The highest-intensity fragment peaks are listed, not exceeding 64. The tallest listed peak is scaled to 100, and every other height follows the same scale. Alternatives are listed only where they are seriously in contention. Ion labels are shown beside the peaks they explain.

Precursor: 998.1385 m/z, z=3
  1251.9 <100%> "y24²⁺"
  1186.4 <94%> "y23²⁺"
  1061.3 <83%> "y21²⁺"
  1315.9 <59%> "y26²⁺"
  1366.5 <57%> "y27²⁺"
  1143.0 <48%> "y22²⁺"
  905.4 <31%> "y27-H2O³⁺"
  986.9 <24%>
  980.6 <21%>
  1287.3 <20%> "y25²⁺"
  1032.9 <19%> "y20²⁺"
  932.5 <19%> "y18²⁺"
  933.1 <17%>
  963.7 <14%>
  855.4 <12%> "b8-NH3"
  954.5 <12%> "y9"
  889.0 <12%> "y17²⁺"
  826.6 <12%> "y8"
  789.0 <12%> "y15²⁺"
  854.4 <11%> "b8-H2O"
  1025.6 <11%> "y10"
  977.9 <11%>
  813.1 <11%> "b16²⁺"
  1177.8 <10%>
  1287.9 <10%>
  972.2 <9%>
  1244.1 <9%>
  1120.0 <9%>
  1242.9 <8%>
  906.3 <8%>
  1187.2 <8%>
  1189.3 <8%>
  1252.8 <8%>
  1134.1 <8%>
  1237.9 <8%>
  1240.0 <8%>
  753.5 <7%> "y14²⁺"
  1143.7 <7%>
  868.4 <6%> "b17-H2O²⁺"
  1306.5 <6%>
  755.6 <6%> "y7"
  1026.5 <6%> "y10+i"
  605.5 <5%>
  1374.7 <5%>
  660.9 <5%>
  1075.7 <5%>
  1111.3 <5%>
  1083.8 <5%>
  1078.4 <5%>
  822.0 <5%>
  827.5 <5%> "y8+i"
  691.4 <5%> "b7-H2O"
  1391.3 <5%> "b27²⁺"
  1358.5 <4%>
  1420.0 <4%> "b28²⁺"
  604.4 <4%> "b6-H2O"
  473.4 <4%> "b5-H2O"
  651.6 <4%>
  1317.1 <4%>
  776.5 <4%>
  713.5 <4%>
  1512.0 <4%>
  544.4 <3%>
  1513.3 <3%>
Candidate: FNTGAMSYGSISAEAHETLAQAMNQLGGK(+8) (0.95)
Calculated monoisotopic mass: 2991.3946 Da
Precursor error: -0.3 ppm
Share of listed intensity explained: 70%
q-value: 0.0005
Taxon: Staphylococcus aureus

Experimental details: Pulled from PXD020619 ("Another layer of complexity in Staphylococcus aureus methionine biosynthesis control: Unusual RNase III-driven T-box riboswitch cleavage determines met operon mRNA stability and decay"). Organism(s): Staphylococcus aureus subsp. aureus str. Newman. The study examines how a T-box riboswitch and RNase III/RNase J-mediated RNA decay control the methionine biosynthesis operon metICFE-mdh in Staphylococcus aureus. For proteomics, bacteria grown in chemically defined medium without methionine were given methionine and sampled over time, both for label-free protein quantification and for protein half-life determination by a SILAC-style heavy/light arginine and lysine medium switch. Sample conditions: strain: Newman; material: cells; medium: chemically defined medium without methionine; treatment: methionine addition after methionine deprivation; dose: 10 mM methionine. Protease used: trypsin. MS2 resolution: low (0.5 m/z tolerance).